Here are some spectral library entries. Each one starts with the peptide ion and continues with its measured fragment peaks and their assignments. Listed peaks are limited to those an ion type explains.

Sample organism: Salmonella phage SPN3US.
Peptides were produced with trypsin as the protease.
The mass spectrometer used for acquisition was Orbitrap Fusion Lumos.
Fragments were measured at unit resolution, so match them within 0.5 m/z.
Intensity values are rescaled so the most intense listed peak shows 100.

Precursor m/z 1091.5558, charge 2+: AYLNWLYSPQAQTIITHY
110.09;26 (imm H)
136.13;61 (imm Y)
159.09;46 (imm W)
207.13;68 (a2)
235.06;100 (b2)
301.12;84 (y2-H2O)
319.15;57 (y2)
348.10;52 (b3)
420.21;60 (y3)
462.18;34 (b4)
533.21;53 (y4)
620.27;27 (a5)
631.21;47 (b5-NH3)
646.36;33 (y5)
648.26;49 (b5)
744.30;31 (b6-NH3)
747.37;38 (y6)
761.37;29 (b6)
946.39;27 (y8)
1171.51;63 (y10)
1258.49;36 (y11)
1259.49;30 (y11 iso1)
P(correct): 0.99

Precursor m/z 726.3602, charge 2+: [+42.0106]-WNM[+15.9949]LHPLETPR
110.19;12 (imm H)
201.13;13 (a1)
255.19;5 (y2-NH3)
272.21;8 (y2)
325.17;16 (b2-H2O)
343.17;5 (b2)
355.28;3 (y3-H2O)
373.24;12 (y3)
425.29;10 (y7²⁺)
472.17;22 (b3-H2O)
484.33;3 (y4-H2O)
490.21;8 (b3)
502.29;5 (y4)
555.29;4 (y9²⁺)
585.32;8 (b4-H2O)
612.40;7 (y10²⁺)
615.35;5 (y5)
694.44;15 (y6-H2O)
712.36;100 (y6)
713.33;10 (y6 iso1)
717.51;28 (p-H2O²⁺)
722.32;6 (b5-H2O)
740.31;4 (b5)
849.44;32 (y7)
962.50;10 (y8)
1109.49;4 (y9)
P(correct): 0.90

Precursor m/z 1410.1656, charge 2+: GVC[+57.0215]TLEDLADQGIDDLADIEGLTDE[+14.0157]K
147.20;13 (y1)
157.06;12 (b2)
272.09;30 (y2-H2O)
290.11;40 (y2)
317.14;19 (b3)
400.11;16 (b4-H2O)
405.22;25 (y3)
418.21;30 (b4)
503.25;24 (a5)
506.21;75 (y4)
507.24;14 (y4 iso1)
513.21;30 (b5-H2O)
531.24;22 (b5)
601.27;13 (y5-H2O)
619.25;40 (y5)
676.30;100 (y6)
677.28;29 (y6 iso1)
757.34;17 (b7-H2O)
775.37;14 (b7)
805.40;61 (y7)
806.32;22 (y7 iso1)
888.43;15 (b8)
918.38;48 (y8)
919.41;24 (y8 iso1)
959.53;12 (b9)
1033.36;38 (y9)
1034.44;26 (y9 iso1)
1104.50;40 (y10)
1105.49;19 (y10 iso1)
1332.63;13 (y12)
P(correct): 0.90